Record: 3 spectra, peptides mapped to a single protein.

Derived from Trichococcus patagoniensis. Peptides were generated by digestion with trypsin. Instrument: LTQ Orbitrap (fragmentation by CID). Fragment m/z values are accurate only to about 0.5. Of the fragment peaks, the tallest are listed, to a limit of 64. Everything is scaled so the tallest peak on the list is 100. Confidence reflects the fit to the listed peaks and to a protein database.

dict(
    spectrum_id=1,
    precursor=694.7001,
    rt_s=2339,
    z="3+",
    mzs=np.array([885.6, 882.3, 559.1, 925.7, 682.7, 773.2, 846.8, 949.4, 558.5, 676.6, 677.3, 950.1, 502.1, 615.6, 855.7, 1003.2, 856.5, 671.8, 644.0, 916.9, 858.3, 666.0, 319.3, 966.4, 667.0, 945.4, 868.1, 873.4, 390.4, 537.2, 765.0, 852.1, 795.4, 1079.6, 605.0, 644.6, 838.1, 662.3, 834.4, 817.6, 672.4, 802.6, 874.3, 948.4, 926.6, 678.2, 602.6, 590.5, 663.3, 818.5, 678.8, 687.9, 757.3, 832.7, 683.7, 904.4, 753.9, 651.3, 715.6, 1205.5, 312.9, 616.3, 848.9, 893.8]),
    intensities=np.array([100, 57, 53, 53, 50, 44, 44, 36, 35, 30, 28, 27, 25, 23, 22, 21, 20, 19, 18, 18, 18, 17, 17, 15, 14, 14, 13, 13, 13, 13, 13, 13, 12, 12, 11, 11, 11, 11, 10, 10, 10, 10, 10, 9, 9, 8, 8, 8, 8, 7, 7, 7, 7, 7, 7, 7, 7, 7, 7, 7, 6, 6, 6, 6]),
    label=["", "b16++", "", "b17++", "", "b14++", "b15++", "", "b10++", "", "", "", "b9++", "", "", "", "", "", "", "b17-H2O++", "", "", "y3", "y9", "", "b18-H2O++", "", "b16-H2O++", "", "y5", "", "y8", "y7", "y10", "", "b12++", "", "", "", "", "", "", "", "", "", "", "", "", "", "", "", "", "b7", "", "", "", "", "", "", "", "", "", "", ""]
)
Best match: KIM(+15.99)AVPTVFLNGEEFASGR
ID confidence: very high, 99%

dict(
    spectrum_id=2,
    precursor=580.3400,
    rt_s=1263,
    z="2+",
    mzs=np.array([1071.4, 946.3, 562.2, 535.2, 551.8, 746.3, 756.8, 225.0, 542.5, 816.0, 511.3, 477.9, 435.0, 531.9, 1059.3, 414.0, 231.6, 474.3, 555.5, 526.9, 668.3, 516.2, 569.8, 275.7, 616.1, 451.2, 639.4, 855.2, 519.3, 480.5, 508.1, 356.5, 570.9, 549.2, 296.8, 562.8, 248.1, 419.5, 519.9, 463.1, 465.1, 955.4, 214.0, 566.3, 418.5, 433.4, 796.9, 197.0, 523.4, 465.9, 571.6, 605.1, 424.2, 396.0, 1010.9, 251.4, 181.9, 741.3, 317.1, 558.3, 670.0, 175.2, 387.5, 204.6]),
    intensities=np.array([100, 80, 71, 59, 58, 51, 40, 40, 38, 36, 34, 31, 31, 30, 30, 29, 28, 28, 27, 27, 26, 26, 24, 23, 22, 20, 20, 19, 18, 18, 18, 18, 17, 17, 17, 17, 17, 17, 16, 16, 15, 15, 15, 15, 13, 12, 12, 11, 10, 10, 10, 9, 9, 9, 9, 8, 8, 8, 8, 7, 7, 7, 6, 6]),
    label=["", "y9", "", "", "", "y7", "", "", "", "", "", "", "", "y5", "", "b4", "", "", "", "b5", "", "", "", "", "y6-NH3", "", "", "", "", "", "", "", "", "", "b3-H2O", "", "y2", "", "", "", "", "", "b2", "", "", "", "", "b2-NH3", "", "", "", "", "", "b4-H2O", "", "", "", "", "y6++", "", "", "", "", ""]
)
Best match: NVTVITNVATK
ID confidence: very high, 98%

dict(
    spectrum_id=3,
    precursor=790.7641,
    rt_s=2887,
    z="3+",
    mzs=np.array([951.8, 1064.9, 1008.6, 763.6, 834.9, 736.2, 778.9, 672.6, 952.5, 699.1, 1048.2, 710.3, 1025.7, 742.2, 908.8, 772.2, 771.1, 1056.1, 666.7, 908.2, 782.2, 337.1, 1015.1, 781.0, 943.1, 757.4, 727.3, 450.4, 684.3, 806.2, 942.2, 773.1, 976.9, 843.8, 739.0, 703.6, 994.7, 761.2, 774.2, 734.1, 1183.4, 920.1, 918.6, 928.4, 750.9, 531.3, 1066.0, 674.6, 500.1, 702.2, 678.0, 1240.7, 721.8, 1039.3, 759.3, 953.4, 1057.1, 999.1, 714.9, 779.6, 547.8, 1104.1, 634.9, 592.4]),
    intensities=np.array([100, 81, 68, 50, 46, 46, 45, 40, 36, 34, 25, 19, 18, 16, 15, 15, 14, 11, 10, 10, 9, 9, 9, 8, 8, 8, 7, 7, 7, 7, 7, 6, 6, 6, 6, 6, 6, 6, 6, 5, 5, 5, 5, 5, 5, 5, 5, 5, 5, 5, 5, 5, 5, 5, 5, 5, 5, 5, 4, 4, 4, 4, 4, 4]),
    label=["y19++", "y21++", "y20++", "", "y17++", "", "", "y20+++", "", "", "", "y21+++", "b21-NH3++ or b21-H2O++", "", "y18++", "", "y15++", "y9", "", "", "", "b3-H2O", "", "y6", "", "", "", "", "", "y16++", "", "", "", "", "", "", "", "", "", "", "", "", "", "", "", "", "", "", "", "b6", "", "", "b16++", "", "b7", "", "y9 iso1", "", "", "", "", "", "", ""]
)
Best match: QIIISM(+15.99)GAGATAALGAFDHLIRQ
ID confidence: very high, 99%

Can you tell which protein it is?
Alkyl hydroperoxide reductase subunit F (C8U37_1082, A0A2T5IKS9).

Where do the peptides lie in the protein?
KIMAVPTVFLNGEEFASGR (166-184), NVTVITNVATK (397-407), QIIISMGAGATAALGAFDHLIRQ (488-510).

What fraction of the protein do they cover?
Together they cover 53 out of 510 residues (10%).